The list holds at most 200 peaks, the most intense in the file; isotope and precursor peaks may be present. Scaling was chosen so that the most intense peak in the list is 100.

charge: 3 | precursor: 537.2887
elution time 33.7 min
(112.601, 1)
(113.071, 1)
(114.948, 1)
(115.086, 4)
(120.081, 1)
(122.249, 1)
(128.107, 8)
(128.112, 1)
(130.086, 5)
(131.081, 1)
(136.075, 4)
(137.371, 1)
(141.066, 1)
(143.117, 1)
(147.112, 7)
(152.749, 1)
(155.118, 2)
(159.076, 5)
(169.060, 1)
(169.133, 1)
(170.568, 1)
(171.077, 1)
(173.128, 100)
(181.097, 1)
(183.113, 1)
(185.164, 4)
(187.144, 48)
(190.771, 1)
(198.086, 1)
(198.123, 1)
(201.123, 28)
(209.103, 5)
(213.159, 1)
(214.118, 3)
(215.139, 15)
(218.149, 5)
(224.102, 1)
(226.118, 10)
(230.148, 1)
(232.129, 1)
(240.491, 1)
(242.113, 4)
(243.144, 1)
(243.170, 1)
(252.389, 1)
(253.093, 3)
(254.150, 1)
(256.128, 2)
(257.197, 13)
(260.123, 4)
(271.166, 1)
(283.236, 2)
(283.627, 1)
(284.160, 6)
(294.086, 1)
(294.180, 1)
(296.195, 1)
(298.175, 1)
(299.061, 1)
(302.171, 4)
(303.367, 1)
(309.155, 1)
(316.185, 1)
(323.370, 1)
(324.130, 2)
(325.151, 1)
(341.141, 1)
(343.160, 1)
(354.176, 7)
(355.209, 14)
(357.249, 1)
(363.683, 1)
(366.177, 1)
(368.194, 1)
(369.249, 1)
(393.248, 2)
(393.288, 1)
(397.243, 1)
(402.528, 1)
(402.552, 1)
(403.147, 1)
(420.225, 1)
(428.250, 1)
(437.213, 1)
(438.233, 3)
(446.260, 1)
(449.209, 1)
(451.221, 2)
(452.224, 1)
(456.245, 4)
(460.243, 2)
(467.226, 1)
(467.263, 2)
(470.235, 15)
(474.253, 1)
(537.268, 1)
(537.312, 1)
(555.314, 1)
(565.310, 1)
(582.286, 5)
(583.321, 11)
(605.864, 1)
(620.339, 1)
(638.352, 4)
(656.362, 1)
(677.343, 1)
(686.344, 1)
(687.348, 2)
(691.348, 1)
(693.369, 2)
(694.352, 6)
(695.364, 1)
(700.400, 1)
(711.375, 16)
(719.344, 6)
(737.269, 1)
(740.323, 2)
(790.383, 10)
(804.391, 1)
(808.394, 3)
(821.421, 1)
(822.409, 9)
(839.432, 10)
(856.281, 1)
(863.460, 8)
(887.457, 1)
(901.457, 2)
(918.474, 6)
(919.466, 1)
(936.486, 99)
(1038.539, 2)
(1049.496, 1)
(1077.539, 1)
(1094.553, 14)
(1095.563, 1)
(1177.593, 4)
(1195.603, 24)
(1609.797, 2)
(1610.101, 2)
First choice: TVTLTGTPQQIDHAK
Estimated probability: 0.99
Modified residues: none
Chemical formula: C69H116N20O24
Precursor mass error: -1.8 ppm
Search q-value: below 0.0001
Observed mass: 1608.844 Da
Order not fixed by the main ion series: T1-V2, G6-T7
Ions assigned: 130.086 -> y1-NH3+ | 131.081 -> internal TG-CO | 141.066 -> internal TG-H2O | 147.112 -> y1+ | 159.076 -> internal TG | 173.128 -> a2+ | 183.113 -> b2-H2O+ | 187.144 -> internal TL-CO | 198.123 -> internal PQ-CO | 201.123 -> b2+ | 209.103 -> internal HA | 215.139 -> internal TL | 218.149 -> y2+ | 226.118 -> internal PQ | 242.113 -> internal TGT-H2O | 253.093 -> internal DH | 256.128 -> internal GTP | 260.123 -> internal TGT | 284.160 -> b3-H2O+ | 298.175 -> internal TLT-H2O | 302.171 -> b3+ | 316.185 -> internal TLT | 324.130 -> internal DHA | 354.176 -> internal PQQ | 355.209 -> y3+ | 366.177 -> internal IDH | 397.243 -> b4-H2O+ | 420.225 -> y7++ | 437.213 -> internal IDHA | 452.224 -> y4-H2O+ | 467.263 -> internal PQQI | 470.235 -> y4+ | 555.314 -> b6-H2O+ | 565.310 -> y5-H2O+ | 582.286 -> internal PQQID | 583.321 -> y5+ | 656.362 -> b7-H2O+ | 693.369 -> y6-H2O+ | 694.352 -> y6-NH3+ | 711.375 -> y6+ | 719.344 -> internal PQQIDH | 821.421 -> y7-H2O+ | 822.409 -> y7-NH3+ | 839.432 -> y7+ | 918.474 -> y8-H2O+ | 919.466 -> y8-NH3+ | 936.486 -> y8+ | 1094.553 -> y10+ | 1095.563 -> y10+ isotope | 1177.593 -> y11-H2O+ | 1195.603 -> y11+

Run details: The analysed material came from Schistosoma mansoni. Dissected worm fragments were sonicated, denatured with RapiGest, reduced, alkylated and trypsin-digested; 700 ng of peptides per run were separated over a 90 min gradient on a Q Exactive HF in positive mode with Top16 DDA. Experimental condition: material: esophageal fragment of adult worm; time: adult, 45 days after mouse infection. Peptides were produced with trypsin as the protease. Instrument used: Q Exactive HF.